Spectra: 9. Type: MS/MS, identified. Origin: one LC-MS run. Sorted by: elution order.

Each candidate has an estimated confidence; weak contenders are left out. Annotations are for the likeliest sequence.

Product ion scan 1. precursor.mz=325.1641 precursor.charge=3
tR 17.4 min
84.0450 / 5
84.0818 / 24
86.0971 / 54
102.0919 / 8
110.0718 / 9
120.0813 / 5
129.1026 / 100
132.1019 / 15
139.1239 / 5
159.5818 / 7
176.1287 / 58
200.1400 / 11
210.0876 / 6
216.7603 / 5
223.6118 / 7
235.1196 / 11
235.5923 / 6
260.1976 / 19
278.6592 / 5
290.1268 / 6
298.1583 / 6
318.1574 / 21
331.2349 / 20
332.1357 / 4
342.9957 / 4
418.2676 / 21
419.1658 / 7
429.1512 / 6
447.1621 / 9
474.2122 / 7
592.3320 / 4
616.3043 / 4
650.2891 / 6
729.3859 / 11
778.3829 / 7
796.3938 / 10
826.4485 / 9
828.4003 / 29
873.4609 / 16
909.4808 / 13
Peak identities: 132.1019 y(1), 260.1976 y(2), 331.2349 y(3), 418.2676 y(4), 592.3320 y(6), 729.3859 y(7), 826.4485 y(8), 318.1574 b(3)-CH4SO, 650.2891 b(7)-CH4SO, 778.3829 b(8)-CH4SO, 84.0818 imm(K-NH3), 86.0971 imm(L/I), 110.0718 imm(H)
Potential peptides: {"M(+15.99)PHSSSAKL": 0.99}

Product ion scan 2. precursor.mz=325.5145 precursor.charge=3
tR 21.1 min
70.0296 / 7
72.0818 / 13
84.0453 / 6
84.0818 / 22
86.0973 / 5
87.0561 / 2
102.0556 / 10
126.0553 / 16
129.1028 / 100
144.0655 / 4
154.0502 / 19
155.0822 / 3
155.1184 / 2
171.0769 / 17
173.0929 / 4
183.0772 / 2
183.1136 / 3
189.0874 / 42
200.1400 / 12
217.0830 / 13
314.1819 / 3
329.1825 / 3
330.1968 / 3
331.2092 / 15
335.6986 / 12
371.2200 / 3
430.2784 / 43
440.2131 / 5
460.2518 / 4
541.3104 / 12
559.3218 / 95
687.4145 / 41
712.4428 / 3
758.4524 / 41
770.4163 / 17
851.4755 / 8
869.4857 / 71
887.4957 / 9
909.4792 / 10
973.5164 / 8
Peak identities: 331.2092 y(3), 430.2784 y(4), 559.3218 y(5), 687.4145 y(6), 758.4524 y(7), 887.4957 y(8), 217.0830 b(2), 314.1819 y(3)-NH3, 541.3104 y(5)-H2O, 335.6986 y(6)-NH3++, 371.2200 y(7)-NH3++, 869.4857 y(8)-H2O, 189.0874 a(2), 200.1400 AK internal, 329.1825 EAK internal, 72.0818 imm(V), 84.0453 imm(E-H2O), 84.0818 imm(K-NH3), 102.0556 imm(E)
Potential peptides: {"SEAKEVRGV": 0.99}

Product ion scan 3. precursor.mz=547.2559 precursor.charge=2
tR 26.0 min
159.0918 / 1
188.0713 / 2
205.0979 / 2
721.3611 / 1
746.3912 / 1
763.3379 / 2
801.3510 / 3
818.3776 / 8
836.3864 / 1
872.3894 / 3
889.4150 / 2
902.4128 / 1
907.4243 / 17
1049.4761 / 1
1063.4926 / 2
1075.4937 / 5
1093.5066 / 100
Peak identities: 205.0979 y(1), 763.3379 y(6), 818.3776 b(7), 889.4150 b(8), 902.4128 y(7)-NH3, 801.3510 b(7)-NH3, 872.3894 b(8)-NH3, 1093.5066 precursor, 159.0918 imm(W)
Potential peptides: {"SSRTDRDAW": 0.90}

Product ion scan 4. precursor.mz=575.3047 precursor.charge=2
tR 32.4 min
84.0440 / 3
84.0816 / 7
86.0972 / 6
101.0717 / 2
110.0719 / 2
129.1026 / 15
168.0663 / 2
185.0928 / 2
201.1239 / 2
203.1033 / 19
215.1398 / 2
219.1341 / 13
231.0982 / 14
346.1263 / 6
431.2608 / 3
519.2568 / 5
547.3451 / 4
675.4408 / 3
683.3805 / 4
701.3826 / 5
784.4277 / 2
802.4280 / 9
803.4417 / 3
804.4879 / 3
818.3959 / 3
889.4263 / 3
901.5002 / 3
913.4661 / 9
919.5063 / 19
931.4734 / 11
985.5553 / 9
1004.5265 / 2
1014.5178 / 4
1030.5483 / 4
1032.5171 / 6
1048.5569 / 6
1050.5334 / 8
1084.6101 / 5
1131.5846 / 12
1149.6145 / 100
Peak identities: 219.1341 y(2), 547.3451 y(5), 675.4408 y(6), 804.4879 y(7), 919.5063 y(8), 1048.5569 y(9), 231.0982 b(2), 346.1263 b(3), 818.3959 b(7), 931.4734 b(8), 1032.5171 b(9), 201.1239 y(2)-H2O, 901.5002 y(8)-H2O, 1030.5483 y(9)-H2O, 913.4661 b(8)-H2O, 1014.5178 b(9)-H2O, 203.1033 a(2), 1004.5265 a(9), 84.0440 imm(E-H2O), 84.0816 imm(K-NH3), 86.0972 imm(L/I)
Potential peptides: {"TEDEKSKLTV": 0.99}

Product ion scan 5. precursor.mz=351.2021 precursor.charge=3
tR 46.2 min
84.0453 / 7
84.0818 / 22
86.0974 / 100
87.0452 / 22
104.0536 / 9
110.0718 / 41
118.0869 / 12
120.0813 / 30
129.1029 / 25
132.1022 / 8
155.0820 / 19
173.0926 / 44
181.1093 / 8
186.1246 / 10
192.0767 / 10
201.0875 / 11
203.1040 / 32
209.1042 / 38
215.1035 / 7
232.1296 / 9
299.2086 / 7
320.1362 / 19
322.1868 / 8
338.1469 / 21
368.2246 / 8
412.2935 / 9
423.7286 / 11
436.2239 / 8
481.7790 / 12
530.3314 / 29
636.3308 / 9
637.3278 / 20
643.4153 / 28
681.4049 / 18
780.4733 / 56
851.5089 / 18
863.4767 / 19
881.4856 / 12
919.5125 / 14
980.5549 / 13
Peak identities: 118.0869 y(1), 232.1296 y(2), 530.3314 y(5), 643.4153 y(6), 780.4733 y(7), 851.5089 y(8), 980.5549 y(9), 201.0875 b(2), 215.1035 y(2)-NH3, 481.7790 y(9)-H2O++, 173.0926 a(2), 181.1093 AH-CO internal, 186.1246 GK internal, 209.1042 AH internal, 299.2086 LGK internal, 320.1362 EAH-H2O internal, 322.1868 AHL internal, 338.1469 EAH internal, 412.2935 LGKL internal, 84.0453 imm(E-H2O), 84.0818 imm(K-NH3), 86.0974 imm(L/I), 110.0718 imm(H)
Potential peptides: {"AEAHLGKLNV": 0.99}

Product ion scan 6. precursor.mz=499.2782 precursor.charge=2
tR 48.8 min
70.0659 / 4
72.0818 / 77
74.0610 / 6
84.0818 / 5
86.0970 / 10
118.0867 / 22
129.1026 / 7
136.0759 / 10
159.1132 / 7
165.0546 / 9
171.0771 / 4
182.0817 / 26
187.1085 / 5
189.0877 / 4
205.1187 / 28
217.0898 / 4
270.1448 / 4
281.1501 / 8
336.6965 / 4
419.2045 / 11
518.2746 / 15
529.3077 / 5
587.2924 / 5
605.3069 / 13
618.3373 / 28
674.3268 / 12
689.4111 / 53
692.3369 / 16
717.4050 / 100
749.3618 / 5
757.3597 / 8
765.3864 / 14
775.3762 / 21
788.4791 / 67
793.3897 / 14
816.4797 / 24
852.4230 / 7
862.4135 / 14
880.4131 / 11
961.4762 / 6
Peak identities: 182.0817 y(1), 281.1501 y(2), 618.3373 b(5), 717.4050 b(6), 816.4797 b(7), 852.4230 y(7)-NH3, 689.4111 a(6), 788.4791 a(7), 72.0818 imm(V), 84.0818 imm(K-NH3), 136.0759 imm(Y)
Potential peptides: {"KRGFEVVY": 0.90}

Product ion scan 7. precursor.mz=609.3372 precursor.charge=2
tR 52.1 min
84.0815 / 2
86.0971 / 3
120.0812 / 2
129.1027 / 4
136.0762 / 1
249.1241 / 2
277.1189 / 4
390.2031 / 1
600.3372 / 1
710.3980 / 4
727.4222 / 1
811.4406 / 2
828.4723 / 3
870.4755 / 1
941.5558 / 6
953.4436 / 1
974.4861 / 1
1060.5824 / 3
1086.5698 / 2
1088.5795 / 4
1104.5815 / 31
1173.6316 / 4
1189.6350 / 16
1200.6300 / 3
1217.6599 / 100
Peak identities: 727.4222 y(6), 828.4723 y(7), 941.5558 y(8), 277.1189 b(2), 390.2031 b(3), 1086.5698 b(9), 710.3980 y(6)-NH3, 811.4406 y(7)-NH3, 249.1241 a(2), 600.3372 precursor-H2O++, 1217.6599 precursor, 86.0971 imm(L/I), 120.0812 imm(F)
Potential peptides: {"FEITPEGRRI": 0.90}

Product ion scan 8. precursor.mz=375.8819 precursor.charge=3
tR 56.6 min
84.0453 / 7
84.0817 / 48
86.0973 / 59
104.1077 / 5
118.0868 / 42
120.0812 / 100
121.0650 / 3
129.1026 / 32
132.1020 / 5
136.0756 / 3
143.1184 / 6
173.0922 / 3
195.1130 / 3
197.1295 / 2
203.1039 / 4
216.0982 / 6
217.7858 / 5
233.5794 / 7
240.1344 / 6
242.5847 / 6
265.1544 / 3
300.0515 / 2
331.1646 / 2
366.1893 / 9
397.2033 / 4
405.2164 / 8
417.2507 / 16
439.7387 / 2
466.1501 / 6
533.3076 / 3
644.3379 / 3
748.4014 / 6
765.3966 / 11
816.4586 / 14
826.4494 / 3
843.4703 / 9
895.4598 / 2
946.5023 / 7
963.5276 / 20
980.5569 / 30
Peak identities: 118.0868 y(1), 265.1544 y(2), 405.2164 b(3), 533.3076 b(4), 748.4014 b(6), 240.1344 b(2)-H2O, 121.0650 b(2)-NH3++, 366.1893 b(6)-NH3++, 843.4703 b(7)-H2O, 216.0982 SQ internal, 84.0453 imm(E-H2O), 84.0817 imm(K-NH3), 86.0973 imm(L/I), 120.0812 imm(F)
Potential peptides: {"KEFKSQLFV": 0.99}

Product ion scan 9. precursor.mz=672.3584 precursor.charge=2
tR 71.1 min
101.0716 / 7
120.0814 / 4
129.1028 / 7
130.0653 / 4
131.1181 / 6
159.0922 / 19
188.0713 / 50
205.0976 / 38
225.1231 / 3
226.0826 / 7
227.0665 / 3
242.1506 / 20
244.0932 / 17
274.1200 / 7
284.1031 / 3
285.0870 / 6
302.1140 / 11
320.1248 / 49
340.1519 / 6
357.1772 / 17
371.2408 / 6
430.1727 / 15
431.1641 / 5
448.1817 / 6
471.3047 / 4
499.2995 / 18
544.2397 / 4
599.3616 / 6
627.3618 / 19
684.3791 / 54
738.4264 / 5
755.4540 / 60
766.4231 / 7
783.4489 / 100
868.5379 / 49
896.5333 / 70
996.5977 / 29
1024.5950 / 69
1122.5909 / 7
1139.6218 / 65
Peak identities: 205.0976 y(1), 320.1248 y(2), 448.1817 y(3), 371.2408 b(3), 499.2995 b(4), 627.3618 b(5), 684.3791 b(6), 783.4489 b(7), 896.5333 b(8), 1024.5950 b(9), 1139.6218 b(10), 302.1140 y(2)-H2O, 430.1727 y(3)-H2O, 544.2397 y(4)-NH3, 766.4231 b(7)-NH3, 1122.5909 b(10)-NH3, 471.3047 a(4), 599.3616 a(5), 755.4540 a(7), 868.5379 a(8), 996.5977 a(9), 242.1506 LQ internal, 244.0932 QD internal, 357.1772 LQD internal, 101.0716 imm(Q), 159.0922 imm(W)
Potential peptides: {"RTLQQGVLQDW": 0.99}

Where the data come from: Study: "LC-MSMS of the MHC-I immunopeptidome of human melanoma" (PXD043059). Biological source: Homo sapiens. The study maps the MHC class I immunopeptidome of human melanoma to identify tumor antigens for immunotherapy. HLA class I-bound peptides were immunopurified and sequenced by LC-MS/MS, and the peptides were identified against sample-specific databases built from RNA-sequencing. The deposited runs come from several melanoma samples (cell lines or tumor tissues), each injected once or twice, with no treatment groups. Conditions of this sample: extract: MHC class I immunoprecipitated peptides. Which protease was used? None; the peptides were measured undigested. Acquired on orbitrap.